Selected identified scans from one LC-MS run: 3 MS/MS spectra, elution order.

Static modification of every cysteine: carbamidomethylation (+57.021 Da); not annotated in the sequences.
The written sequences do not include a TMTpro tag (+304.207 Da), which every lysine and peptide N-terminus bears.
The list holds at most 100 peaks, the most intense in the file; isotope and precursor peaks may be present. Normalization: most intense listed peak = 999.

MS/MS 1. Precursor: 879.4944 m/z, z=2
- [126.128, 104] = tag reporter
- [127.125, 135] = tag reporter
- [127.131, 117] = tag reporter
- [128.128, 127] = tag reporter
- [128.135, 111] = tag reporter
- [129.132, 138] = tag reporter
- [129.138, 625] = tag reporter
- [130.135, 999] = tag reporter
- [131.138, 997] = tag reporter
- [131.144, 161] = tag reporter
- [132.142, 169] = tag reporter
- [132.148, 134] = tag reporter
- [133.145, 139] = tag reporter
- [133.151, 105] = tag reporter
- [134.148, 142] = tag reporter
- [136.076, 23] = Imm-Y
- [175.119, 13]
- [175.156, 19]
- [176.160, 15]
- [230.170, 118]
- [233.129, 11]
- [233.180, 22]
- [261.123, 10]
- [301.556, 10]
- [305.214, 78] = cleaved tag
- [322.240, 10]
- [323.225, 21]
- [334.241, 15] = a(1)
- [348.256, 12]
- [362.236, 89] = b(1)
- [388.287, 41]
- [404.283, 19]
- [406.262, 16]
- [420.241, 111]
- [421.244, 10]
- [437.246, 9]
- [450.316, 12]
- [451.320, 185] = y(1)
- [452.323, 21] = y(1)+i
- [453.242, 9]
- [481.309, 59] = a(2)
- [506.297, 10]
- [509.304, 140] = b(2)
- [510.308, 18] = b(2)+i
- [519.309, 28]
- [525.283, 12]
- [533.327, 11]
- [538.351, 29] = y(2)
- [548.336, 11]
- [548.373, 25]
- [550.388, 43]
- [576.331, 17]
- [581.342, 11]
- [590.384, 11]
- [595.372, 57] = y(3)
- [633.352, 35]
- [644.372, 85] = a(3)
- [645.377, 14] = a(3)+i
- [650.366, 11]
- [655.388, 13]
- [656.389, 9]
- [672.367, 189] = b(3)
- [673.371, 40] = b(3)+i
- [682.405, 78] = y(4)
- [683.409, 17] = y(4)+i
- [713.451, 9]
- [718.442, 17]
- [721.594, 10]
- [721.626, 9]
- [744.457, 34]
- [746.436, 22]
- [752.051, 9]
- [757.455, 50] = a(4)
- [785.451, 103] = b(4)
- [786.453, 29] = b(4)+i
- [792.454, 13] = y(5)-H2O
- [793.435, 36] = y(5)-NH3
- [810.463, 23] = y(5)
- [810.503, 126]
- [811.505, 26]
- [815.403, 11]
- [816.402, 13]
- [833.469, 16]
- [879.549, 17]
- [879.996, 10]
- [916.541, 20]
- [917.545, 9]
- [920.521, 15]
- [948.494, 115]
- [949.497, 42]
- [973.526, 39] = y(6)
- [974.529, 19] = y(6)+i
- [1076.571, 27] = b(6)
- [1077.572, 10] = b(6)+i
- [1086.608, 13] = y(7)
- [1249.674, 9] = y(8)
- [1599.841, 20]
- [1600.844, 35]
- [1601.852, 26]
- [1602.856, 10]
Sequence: GFYIYQSGSK
Match confidence: strong
Lower-ranked matches: none in contention
Molecular formula: C70[13C]14H126N14[15N]4O22
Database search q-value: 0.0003

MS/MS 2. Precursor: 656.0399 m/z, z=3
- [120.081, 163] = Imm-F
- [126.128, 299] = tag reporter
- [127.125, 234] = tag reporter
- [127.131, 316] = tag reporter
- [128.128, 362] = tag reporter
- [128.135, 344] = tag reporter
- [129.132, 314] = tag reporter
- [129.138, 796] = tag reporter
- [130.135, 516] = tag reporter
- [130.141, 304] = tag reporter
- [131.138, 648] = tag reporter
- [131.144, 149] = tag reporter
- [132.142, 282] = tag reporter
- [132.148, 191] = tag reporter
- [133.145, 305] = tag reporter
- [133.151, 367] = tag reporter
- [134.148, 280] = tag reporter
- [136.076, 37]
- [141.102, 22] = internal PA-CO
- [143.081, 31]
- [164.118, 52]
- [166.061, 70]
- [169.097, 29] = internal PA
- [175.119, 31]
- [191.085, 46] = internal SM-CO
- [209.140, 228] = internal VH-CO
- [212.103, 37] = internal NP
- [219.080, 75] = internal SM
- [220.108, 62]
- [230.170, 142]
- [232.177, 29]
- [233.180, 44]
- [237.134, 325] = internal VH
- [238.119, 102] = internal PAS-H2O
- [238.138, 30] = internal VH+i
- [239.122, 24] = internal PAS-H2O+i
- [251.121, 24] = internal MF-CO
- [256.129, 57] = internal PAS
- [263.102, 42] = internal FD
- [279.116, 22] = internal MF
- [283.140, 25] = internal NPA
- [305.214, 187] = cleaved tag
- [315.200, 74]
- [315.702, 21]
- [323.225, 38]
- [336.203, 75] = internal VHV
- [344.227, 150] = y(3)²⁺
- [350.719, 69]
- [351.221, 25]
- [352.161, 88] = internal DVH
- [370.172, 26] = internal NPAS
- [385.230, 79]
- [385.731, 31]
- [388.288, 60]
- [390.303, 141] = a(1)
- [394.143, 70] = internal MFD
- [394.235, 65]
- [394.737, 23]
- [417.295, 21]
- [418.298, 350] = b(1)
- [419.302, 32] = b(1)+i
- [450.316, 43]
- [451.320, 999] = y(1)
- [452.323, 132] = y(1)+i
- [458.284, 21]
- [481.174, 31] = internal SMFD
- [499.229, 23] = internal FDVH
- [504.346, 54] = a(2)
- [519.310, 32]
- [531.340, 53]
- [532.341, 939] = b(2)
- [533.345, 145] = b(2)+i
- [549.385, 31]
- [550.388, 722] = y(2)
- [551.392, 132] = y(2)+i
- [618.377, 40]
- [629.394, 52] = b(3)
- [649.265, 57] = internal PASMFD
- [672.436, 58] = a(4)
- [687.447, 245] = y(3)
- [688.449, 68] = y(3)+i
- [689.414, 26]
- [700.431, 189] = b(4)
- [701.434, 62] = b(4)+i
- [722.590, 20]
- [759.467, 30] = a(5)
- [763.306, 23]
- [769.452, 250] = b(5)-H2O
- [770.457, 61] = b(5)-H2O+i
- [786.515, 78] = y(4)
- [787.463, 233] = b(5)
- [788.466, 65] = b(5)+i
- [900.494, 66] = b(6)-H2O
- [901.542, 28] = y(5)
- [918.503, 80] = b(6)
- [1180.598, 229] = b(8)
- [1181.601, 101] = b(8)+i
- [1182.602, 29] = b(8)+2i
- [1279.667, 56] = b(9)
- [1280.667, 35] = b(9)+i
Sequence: INPASMFDVHVK
Match confidence: very strong
Lower-ranked matches: none in contention
Molecular formula: C77[13C]14H146N18[15N]4O23S
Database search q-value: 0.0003

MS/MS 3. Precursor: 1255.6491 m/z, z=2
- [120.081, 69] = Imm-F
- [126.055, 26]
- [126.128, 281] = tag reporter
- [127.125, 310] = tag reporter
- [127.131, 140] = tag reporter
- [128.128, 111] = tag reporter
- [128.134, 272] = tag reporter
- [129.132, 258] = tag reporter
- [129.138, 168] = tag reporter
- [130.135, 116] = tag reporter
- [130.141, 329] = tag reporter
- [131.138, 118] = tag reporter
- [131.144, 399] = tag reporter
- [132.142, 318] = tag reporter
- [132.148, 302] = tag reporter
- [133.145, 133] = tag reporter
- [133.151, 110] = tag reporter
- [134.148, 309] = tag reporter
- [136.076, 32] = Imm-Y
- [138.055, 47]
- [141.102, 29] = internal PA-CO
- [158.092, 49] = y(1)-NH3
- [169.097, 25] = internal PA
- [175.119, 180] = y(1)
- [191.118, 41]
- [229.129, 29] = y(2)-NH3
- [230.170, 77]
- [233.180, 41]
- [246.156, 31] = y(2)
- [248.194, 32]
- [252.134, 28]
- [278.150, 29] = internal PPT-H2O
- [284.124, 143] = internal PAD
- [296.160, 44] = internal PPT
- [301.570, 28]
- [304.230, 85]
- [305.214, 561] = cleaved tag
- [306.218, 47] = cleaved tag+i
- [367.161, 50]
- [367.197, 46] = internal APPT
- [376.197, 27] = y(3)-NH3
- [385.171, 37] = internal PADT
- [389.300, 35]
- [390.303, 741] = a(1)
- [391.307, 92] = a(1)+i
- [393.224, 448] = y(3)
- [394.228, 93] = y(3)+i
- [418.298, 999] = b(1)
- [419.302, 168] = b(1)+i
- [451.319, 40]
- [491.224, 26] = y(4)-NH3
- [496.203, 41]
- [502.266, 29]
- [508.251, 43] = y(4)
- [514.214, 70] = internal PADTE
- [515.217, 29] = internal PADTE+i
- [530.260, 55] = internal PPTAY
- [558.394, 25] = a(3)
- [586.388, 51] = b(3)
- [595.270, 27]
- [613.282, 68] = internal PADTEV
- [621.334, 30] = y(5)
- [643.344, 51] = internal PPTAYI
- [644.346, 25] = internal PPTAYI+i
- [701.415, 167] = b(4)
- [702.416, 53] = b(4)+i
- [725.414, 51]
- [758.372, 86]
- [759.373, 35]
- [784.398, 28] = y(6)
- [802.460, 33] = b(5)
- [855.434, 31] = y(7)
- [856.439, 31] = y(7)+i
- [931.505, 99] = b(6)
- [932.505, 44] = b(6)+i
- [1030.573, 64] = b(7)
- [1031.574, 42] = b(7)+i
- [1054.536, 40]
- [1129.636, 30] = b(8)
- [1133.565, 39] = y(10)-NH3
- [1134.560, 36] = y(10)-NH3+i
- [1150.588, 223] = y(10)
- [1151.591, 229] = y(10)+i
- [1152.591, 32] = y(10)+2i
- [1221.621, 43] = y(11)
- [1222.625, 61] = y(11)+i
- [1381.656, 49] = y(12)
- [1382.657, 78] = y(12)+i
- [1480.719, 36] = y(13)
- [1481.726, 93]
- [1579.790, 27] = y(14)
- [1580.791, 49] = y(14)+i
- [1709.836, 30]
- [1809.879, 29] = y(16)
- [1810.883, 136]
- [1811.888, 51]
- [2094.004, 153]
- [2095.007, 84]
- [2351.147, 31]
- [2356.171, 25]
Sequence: LPADTEVVCAPPTAYIDFAR
Match confidence: very strong
Lower-ranked matches: none in contention
Molecular formula: C107[13C]7H177N25[15N]2O34S
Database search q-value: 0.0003

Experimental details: Organism of origin: Rattus norvegicus. Sample conditions: material: whole brain. Digestion enzyme: trypsin. The instrument was Orbitrap Fusion, and the fragmentation method was HCD.